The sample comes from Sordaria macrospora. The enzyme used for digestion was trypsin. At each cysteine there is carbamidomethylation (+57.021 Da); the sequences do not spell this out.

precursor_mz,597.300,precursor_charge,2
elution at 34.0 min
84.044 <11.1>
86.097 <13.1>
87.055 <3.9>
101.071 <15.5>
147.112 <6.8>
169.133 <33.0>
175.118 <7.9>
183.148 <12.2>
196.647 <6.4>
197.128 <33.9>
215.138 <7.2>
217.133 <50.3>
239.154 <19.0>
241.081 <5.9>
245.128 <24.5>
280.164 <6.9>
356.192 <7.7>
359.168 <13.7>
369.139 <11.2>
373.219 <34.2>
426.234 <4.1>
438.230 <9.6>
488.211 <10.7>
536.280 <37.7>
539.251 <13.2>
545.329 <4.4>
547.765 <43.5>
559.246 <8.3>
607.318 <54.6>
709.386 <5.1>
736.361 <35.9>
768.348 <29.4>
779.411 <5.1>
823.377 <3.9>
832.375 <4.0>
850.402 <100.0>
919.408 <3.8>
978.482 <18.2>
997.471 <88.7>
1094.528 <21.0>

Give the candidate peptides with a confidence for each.
VPFNEAYPTR (high, 99%)

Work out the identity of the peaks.
850.40 → y7
997.47 → y8
607.32 → y5
217.13 → int(PF-CO)
547.77 → y9++
536.28 → y4
736.36 → y6
373.22 → y3
197.13 → b2
169.13 → a2
245.13 → int(PF)
1094.53 → y9
359.17 → int(PFN)
539.25 → y9-NH3++
84.04 → immonium E-H2O
488.21 → int(PFNE)
559.25 → int(PFNEA)
175.12 → y1
356.19 → y3-NH3
87.06 → immonium N

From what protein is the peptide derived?
Uncharacterized protein (SMACR_07132, A0A8S8ZXZ3), residues 125 to 134.